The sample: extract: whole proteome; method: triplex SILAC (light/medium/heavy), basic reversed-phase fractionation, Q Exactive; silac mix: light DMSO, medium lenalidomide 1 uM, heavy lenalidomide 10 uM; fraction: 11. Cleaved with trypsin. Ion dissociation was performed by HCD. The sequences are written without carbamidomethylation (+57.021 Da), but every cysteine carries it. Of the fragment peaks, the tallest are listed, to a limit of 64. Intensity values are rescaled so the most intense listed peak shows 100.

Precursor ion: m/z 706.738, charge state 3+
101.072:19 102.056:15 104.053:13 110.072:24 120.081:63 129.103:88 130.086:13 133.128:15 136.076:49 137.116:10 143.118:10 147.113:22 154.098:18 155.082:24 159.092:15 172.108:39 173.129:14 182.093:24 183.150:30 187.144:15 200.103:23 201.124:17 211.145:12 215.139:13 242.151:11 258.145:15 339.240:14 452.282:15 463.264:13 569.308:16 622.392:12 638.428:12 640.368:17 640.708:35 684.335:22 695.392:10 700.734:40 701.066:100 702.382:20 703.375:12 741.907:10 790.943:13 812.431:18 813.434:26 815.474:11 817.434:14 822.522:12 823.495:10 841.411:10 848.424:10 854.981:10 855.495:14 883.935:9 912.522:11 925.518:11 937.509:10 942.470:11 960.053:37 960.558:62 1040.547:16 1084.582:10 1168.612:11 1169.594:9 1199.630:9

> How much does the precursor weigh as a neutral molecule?
From (m/z − 1.00728) × 3 we get 2117.192 Da.

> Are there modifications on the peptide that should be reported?
Modifications to report: none.

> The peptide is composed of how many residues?
Residues: 18.

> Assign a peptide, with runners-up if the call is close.
QAPLKVSLLQDLKDFFQK
Confidence: confident

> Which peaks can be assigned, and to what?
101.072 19 a1+
102.056 15 n/a
104.053 13 n/a
110.072 24 n/a
120.081 63 imm(F)
129.103 88 y1-H2O+
130.086 13 y1-NH3+
133.128 15 n/a
136.076 49 n/a
137.116 10 n/a
143.118 10 n/a
147.113 22 y1+
154.098 18 n/a
155.082 24 n/a
159.092 15 n/a
172.108 39 a2+
173.129 14 internal SL-CO
182.093 24 b2-H2O+
183.150 30 internal PL-CO
187.144 15 n/a
200.103 23 b2+
201.124 17 internal SL
211.145 12 internal PL
215.139 13 n/a
242.151 11 internal LQ
258.145 15 y2-NH3+
339.240 14 internal PLK
452.282 15 n/a
463.264 13 y7++
569.308 16 y4+
622.392 12 n/a
638.428 12 internal PLKVSL
640.368 17 y16+++
640.708 35 y16+++ M+1
684.335 22 y5+
695.392 10 n/a
700.734 40 precursor-H2O+++
701.066 100 precursor-NH3+++
702.382 20 n/a
703.375 12 n/a
741.907 10 n/a
790.943 13 y13++
812.431 18 y6+
813.434 26 n/a
815.474 11 n/a
817.434 14 n/a
822.522 12 n/a
823.495 10 n/a
841.411 10 n/a
848.424 10 n/a
854.981 10 y14++
855.495 14 n/a
883.935 9 n/a
912.522 11 n/a
925.518 11 y7+
937.509 10 n/a
942.470 11 n/a
960.053 37 y16++
960.558 62 y16++ M+1
1040.547 16 y8+
1084.582 10 n/a
1168.612 11 y9+
1169.594 9 n/a
1199.630 9 n/a